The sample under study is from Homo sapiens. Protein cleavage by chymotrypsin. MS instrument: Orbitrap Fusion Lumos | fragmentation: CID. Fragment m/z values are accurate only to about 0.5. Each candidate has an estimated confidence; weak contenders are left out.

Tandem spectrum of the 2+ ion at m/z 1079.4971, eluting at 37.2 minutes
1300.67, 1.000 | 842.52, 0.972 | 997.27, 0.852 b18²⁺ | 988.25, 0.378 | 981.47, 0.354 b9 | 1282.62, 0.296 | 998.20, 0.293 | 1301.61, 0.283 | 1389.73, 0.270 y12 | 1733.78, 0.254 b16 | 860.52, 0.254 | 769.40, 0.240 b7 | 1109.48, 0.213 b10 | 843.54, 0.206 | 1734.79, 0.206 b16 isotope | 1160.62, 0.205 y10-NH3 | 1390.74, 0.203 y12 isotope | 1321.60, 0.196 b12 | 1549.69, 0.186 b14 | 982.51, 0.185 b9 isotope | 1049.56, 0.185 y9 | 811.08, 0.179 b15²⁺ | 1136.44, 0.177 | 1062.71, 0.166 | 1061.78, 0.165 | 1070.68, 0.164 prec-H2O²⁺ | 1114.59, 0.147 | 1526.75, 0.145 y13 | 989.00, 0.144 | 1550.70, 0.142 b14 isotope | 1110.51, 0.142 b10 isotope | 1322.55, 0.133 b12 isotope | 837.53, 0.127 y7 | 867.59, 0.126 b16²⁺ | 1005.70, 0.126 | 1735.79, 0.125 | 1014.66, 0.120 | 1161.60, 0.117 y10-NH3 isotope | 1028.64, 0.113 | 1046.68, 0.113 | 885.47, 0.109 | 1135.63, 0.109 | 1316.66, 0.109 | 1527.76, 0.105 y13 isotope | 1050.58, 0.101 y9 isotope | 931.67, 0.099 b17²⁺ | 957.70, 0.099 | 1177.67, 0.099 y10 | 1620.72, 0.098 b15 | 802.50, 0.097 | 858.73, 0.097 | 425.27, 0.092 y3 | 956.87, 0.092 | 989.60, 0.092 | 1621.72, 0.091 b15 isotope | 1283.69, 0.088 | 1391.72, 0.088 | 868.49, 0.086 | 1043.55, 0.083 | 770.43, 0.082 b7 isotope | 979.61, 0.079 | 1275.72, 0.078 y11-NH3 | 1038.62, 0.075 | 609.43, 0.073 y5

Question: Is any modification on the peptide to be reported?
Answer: No, none.

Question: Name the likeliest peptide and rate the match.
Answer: {"MNGTLDHPDQPDLDAIKMF": "near certain"}